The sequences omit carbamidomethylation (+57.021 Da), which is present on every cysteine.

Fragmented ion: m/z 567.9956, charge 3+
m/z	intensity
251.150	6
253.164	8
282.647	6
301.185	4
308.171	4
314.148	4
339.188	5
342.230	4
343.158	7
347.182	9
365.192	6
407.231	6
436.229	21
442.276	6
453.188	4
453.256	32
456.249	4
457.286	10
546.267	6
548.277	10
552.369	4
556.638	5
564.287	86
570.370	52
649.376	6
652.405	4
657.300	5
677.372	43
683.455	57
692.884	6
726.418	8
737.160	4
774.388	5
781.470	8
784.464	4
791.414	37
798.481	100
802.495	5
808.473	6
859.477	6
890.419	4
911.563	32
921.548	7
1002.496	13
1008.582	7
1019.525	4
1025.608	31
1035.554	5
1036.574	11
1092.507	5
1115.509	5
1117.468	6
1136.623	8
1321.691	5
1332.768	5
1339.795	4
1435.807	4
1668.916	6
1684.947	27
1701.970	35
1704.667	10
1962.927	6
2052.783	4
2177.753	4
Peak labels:
m/z 301.185: y3+ +PGK
m/z 457.286: y4+ +R
m/z 570.370: y5+ +L
m/z 683.455: y6+ +L
m/z 342.230: y6++
m/z 798.481: y7+ +D
m/z 911.563: y8+ +L
m/z 1025.608: y9+ +N
m/z 726.418: y13++
m/z 251.150: b2+ +HI
m/z 365.192: b3+ +N
m/z 436.229: b4+ +A
m/z 564.287: b5+ +Q
m/z 282.647: b5++
m/z 677.372: b6+ +L
m/z 339.188: b6++
m/z 791.414: b7+ +N
m/z 1019.525: b9+ +LD
m/z 1008.582: y9-NH3+
m/z 347.182: b3-H2O+
m/z 774.388: b7-NH3+
m/z 1002.496: b9-NH3+
m/z 692.884: b12-NH3++
m/z 649.376: a6+
m/z 1701.970: p+
m/z 343.158: internal NLD
Assignment: HINAQLNLDLLRPGK
Probability: 99%
PTMs: none
Precursor error: -2.1 ppm
Intensity explained: 70%
Bond coverage: 11 of 14
Protein's organism: Mus musculus
Observed mass: 1700.965 Da
Residues the ladder does not order: H1-I2, P13-K15

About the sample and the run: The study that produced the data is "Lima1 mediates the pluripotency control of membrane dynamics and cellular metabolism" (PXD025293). Sample source (organism): Mus musculus. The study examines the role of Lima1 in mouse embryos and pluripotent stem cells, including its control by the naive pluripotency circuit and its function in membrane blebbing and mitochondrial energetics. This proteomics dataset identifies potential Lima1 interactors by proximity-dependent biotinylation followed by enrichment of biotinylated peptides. Sample details: treatment: proximity-dependent biotinylation of Lima1 interactors; extract: anti-biotin antibody enrichment of biotinylated peptides. Protease used: trypsin. Measured on timsTOF Pro. The peak lists were processed by MaxQuant, which moves fragments of known charge to their 1+ m/z.